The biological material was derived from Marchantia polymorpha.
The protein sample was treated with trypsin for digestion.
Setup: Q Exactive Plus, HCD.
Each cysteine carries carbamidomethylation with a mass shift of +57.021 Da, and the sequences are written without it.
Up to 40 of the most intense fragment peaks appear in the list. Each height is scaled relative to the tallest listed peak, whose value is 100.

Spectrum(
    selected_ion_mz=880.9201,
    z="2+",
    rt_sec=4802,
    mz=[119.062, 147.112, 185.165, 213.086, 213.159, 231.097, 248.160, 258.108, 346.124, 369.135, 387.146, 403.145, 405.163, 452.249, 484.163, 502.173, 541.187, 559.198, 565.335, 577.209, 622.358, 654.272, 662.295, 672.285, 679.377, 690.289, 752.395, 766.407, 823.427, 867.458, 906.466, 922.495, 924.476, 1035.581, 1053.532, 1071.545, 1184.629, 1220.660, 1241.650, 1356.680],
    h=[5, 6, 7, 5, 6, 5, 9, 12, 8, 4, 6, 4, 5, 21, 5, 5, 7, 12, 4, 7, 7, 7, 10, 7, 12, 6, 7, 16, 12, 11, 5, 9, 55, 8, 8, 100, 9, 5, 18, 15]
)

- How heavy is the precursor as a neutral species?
  1759.826 Da, where the mass equals 2 times (m/z − 1.00728).

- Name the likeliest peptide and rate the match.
  SSTEDGIFGTSGGIGFTK (confidence 99%)

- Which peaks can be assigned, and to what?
  y1 at 147.112 | int. TE-H2O at 213.086 | int. TE at 231.097 | y2 at 248.160 | b3-H2O at 258.108 | int. TED at 346.124 | b4-H2O at 387.146 | int. TEDG at 403.145 | b4 at 405.163 | y4 at 452.249 | b5-H2O at 502.173 | b6-H2O at 559.198 | y5 at 565.335 | b6 at 577.209 | y6 at 622.358 | a7 at 662.295 | b7-H2O at 672.285 | y7 at 679.377 | b7 at 690.289 | y8 at 766.407 | y9 at 867.458 | y10-H2O at 906.466 | y10 at 924.476 | y11-H2O at 1053.532 | y11 at 1071.545 | y12 at 1184.629 | y13 at 1241.650 | y14 at 1356.680

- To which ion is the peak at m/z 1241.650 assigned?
  The peak at m/z 1241.650 is assigned to y13, which represents the last 13 residues (GIFGTSGGIGFTK), charge 1+.

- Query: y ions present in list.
  y1, y2, y4, y5, y6, y7, y8, y9, y10, y11, y12, y13 and y14.

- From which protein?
  Uncharacterized protein (AXG93_424s1050, A0A176WDR9), residues 85 to 102.

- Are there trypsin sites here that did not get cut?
  None were missed.